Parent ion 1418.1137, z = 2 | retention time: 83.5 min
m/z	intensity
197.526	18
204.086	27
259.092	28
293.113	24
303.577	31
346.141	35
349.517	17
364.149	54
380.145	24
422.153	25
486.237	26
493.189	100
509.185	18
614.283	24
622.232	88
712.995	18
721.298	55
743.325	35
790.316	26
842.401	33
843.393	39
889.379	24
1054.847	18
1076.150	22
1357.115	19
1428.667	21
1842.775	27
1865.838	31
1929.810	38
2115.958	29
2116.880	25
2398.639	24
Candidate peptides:
1) [Acetyl]-ASYEEVSVSGYEEFM[Oxidation]QVVEQHSDK [highly likely]
Modified residues: acetylation on the N-terminus and oxidation on M15; Calculated mass: 2834.2229 Da; Error: -3.5 ppm; Intensity explained: 63%; Cleavages seen: 8 of 23; Protein match: Thioredoxin domain-containing protein 17 (TXNDC17, A0AAA9T355); Residues: 2-25; Neutral mass: 2834.213 Da
Explained peaks: 259.09 is internal EE, 293.11 is internal YE, 346.14 is b3-H2O, 364.15 is b3, 380.15 is internal SYE, 422.15 is internal YEE, 486.24 is y4, 493.19 is b4, 509.19 is internal SYEE, 614.28 is y5, 622.23 is b5, 721.30 is b6, 743.33 is y6, 790.32 is b7-H2O, 842.40 is y7, 889.38 is b8-H2O, 1428.67 is y12-CH4SO

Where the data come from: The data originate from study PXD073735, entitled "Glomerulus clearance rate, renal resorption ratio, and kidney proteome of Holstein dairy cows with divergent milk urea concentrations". Source organism: Bos taurus. The sample: strain: German Holstein; material: kidney cortex and medulla; medium: total mixed ration, 15% crude protein. For digestion, trypsin was used. Spectra were acquired on Q Exactive HF.